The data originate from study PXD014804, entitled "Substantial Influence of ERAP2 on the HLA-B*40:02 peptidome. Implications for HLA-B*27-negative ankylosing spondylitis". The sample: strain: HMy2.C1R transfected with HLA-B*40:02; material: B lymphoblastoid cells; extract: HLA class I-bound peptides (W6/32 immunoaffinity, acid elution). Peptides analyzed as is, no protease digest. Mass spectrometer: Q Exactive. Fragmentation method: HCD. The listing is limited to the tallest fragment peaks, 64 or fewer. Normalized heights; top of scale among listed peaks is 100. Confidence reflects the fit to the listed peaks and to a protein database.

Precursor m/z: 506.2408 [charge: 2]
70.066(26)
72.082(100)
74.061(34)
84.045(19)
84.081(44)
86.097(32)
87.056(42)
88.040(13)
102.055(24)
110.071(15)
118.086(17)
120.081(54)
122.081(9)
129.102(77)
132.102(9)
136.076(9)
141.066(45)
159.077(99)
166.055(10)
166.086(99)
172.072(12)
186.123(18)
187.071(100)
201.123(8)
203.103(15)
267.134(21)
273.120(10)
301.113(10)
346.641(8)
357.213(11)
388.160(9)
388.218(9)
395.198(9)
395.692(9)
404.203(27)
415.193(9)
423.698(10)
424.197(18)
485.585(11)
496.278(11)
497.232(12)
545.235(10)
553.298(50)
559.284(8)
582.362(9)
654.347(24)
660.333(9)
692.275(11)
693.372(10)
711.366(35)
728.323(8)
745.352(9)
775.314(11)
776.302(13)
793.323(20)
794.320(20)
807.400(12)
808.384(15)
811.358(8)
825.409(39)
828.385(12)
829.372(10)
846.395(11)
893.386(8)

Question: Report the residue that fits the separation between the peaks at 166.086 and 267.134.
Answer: The spacing of 101.048 matches threonine (T), whose residue mass is 101.048.

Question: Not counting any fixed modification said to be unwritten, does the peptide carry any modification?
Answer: None to report.

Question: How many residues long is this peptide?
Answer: 10 amino acid residues.

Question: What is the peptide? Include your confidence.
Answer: GENGTGKTTF
How sure: 0.99

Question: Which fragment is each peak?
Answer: 74.061 imm T, 84.045 imm E-H2O, 84.081 imm K-NH3, 87.056 imm N, 102.055 imm E, 120.081 imm F, 159.077 a_2, 166.086 y_1, 172.072 int NG, 186.123 int GK, 187.071 b_2, 203.103 int TT, 267.134 y_2, 273.120 a_3, 301.113 b_3, 388.218 int TGKT, 404.203 y_8-H2O++, 423.698 b_9++, 496.278 y_4, 497.232 precursor-H2O++, 553.298 y_5, 654.347 y_6, 711.366 y_7, 728.323 b_8-NH3, 745.352 b_8, 807.400 y_8-H2O, 808.384 y_8-NH3, 825.409 y_8, 828.385 b_9-H2O, 829.372 b_9-NH3, 846.395 b_9

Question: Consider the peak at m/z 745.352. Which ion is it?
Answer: It is b_8 at m/z 745.352: the first 8 residues (GENGTGKT), charge 1+.